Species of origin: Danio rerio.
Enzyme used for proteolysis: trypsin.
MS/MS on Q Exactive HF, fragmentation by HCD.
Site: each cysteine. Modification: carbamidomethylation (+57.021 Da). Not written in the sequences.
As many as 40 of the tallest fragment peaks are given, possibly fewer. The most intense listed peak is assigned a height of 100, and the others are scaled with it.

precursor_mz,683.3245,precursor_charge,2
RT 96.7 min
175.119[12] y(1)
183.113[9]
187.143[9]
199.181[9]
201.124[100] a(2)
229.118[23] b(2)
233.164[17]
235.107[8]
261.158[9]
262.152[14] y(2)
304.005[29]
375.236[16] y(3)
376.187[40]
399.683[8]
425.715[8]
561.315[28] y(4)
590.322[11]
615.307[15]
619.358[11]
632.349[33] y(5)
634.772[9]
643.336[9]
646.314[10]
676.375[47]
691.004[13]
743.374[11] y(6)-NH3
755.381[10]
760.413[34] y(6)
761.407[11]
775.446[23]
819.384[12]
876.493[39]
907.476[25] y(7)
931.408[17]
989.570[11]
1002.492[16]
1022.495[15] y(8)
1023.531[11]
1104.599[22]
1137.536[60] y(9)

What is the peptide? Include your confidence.
1) DLDDFQAWLSR (prob. 0.99)

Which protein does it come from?
Spectrin beta chain (sptbn2, A0AB32TRJ9), residues 1073 to 1083.

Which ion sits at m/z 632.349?
Peak m/z 632.349 -> y(5): the last 5 residues (AWLSR), charge 1+.

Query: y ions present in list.
y1, y2, y3, y4, y5, y6, y7, y8 and y9.